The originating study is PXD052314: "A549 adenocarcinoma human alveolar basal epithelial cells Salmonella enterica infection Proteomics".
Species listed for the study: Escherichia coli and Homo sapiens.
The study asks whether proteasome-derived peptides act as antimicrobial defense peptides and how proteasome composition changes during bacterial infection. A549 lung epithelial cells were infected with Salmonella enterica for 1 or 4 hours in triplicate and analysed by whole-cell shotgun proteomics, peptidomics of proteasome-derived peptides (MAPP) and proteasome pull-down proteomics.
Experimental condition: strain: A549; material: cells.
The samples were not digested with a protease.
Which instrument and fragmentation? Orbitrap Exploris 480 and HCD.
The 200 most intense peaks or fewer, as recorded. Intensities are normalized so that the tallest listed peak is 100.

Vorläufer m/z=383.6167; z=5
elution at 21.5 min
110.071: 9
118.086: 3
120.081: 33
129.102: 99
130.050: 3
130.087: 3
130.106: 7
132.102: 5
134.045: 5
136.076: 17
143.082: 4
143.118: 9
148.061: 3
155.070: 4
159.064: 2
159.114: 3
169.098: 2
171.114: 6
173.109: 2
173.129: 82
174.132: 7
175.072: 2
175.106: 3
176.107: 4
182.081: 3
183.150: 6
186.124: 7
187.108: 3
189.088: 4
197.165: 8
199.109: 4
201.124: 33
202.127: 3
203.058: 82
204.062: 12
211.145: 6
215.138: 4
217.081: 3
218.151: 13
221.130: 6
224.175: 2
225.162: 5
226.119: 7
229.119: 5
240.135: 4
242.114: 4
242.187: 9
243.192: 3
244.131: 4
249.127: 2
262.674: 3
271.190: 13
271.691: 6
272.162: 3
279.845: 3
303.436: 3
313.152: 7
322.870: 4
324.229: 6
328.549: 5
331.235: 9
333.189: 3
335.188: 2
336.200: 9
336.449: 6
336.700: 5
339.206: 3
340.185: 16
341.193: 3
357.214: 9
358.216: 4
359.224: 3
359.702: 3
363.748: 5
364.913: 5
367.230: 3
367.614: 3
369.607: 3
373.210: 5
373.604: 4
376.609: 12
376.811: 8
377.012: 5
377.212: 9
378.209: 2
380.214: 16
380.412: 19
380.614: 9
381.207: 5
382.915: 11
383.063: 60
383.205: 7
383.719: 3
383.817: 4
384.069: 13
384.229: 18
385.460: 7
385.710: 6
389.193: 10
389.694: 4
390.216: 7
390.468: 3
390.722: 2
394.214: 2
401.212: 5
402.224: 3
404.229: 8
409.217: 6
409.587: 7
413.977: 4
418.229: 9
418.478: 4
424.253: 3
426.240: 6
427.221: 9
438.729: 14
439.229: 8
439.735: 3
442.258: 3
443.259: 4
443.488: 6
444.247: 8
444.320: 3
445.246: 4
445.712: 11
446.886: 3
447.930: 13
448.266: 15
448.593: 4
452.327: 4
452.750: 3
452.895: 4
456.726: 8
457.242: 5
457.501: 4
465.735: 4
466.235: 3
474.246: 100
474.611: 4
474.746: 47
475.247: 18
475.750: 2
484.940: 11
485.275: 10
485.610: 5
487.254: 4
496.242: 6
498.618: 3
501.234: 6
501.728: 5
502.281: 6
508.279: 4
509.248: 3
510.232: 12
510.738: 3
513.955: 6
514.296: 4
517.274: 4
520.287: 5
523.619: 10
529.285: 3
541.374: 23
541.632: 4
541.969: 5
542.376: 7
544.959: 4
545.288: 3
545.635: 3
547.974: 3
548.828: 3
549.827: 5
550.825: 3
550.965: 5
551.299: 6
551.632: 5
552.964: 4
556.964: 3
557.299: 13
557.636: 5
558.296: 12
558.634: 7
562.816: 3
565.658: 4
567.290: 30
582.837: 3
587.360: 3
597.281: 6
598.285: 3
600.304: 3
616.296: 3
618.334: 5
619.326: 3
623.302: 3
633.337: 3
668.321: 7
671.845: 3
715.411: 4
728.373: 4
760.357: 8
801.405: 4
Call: KLDSEDKDKEGKPLLKA
Match probability: 99%
Mods: none; Molecular formula: C83H144N22O29; Calculated monoisotopic mass: 1913.0470 Da; Explained intensity: 19%; Taxon: Homo sapiens; Precursor neutral mass: 1913.047 Da
Interpreted peaks: 201.124 = y2-NH3; 202.127 = y2-NH3 isotope; 218.151 = y2; 224.175 = b2-H2O; 225.162 = b2-NH3; 242.187 = b2; 243.192 = b2 isotope; 262.674 = y5-NH3^2; 271.190 = y5^2; 271.691 = y5^2 isotope; 328.549 = y9^3; 331.235 = y3; 339.206 = b3-H2O; 340.185 = b3-NH3; 357.214 = b3; 358.216 = b3 isotope; 363.748 = y7^2; 380.214 = p-NH3^5; 380.412 = p-NH3^5 isotope; 380.614 = p-NH3^5 2nd isotope; 409.587 = y11^3; 426.240 = b4-H2O; 427.221 = b4-NH3; 444.247 = b4; 444.320 = y4; 445.246 = b4 isotope; 447.930 = y12^3; 448.266 = y12^3 isotope; 541.374 = y5; 542.376 = y5 isotope; 549.827 = y10^2; 558.296 = y15^3; 558.634 = y15^3 isotope; 623.302 = b11^2